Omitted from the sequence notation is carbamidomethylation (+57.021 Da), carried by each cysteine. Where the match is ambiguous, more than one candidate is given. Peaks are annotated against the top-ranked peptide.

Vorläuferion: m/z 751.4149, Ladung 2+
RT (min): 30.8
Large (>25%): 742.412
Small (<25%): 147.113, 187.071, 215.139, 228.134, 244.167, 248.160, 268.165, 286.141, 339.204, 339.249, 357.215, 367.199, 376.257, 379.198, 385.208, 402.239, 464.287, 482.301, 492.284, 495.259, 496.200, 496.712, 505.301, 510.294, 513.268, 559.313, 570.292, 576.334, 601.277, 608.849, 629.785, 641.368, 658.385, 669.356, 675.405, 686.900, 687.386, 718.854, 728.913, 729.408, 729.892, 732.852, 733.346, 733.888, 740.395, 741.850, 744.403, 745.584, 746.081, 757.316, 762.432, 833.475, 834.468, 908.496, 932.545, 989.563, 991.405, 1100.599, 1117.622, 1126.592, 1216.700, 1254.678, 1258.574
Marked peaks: 147.113 y1+ +K, 248.160 y2+ +T, 376.257 y3+ +K, 505.301 y4+ +E, 576.334 y5+ +A, 675.405 y6+ +V, 762.432 y7+ +S, 833.475 y8+ +A, 932.545 y9+ +V, 989.563 y10+ +G, 1117.622 y11+ +Q, 559.313 y11++, 1216.700 y12+ +V, 608.849 y12++, 658.385 y13++ +V, 686.900 y14++ +G, 187.071 b2+ +EG, 286.141 b3+ +V, 385.208 b4+ +V, 513.268 b5+ +Q, 570.292 b6+ +G, 669.356 b7+ +V, 740.395 b8+ +A, 1126.592 b12+, 1254.678 b13+ +K, 1100.599 y11-NH3+, 367.199 b4-H2O+, 495.259 b5-H2O+, 908.496 b10-H2O+, 357.215 a4+, 742.412 precursor-H2O++, 228.134 VQ internal
Assignment: EGVVQGVASVAEKTK
Posterior probability: 99%
Other possibilities: none
Mods: none
Precursor mass error: +0.3 ppm
Bond coverage: 14 of 14

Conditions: Experimental condition: run type: standard. Fragmentation was carried out by HCD. These are synthetic peptides, not a digest.